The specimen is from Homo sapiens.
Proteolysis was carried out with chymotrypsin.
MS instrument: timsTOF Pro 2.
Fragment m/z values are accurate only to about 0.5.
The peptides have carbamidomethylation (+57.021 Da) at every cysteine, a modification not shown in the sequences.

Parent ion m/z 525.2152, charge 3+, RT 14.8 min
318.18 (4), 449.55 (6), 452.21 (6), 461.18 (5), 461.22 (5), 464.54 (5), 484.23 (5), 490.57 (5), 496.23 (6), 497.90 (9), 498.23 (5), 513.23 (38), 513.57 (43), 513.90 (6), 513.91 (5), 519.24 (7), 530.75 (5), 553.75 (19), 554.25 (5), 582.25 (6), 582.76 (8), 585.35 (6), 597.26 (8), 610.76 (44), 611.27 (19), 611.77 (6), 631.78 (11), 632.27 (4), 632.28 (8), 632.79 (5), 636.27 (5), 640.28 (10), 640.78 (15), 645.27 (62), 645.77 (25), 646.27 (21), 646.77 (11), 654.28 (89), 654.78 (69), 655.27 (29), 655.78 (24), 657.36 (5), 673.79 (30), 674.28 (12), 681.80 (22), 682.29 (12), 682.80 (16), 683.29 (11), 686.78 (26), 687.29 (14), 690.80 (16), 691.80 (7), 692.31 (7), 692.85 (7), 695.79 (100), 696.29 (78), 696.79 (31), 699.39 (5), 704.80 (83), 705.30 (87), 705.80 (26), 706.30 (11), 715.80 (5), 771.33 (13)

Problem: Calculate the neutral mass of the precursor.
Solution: It is 1572.624 Da, since (m/z − 1.00728) × 3 gives that value.

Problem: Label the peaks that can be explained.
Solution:
  654.28 b13^2+
  704.80 b14^2+
  610.76 b12^2+
  553.75 b10^2+
  771.33 b7
  640.28 y7
  582.25 b11^2+

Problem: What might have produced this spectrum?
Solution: SGMSDHRYGDGGSTF (prob. 99%)